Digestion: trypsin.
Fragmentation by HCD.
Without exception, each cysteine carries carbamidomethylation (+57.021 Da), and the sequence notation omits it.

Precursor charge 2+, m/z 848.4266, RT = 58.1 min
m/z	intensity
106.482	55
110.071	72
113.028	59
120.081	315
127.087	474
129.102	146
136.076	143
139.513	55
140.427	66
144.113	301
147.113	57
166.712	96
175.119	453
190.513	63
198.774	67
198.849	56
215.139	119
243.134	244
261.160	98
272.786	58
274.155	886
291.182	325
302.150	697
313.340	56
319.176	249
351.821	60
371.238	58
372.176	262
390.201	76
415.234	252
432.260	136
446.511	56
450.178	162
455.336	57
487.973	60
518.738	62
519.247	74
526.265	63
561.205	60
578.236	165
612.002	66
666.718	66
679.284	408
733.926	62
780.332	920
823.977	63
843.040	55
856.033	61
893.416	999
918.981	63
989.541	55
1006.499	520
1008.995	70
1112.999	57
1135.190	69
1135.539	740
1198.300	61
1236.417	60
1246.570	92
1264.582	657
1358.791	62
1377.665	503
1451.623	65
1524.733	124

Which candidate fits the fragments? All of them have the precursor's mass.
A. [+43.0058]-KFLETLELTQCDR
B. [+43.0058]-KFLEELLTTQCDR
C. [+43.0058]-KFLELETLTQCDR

B

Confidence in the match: 99%
Peak annotations:
ion	m/z
y1	175.119
y3	450.178
y4	578.236
y5	679.284
y6	780.332
y7	893.416
y8	1006.499
y9	1135.539
y10	1264.582
y11	1377.665
y12	1524.733
b2	319.176
b3	432.260
y4-NH3	561.205
y10-H2O	1246.570
b2-NH3	302.150
b3-NH3	415.234
a1	144.113
a2	291.182
int. LT	215.139
int. LE	243.134
int. FL	261.160
int. LEE	372.176
int. FLE	390.201
int. FLEE	519.247
Imm-F	120.081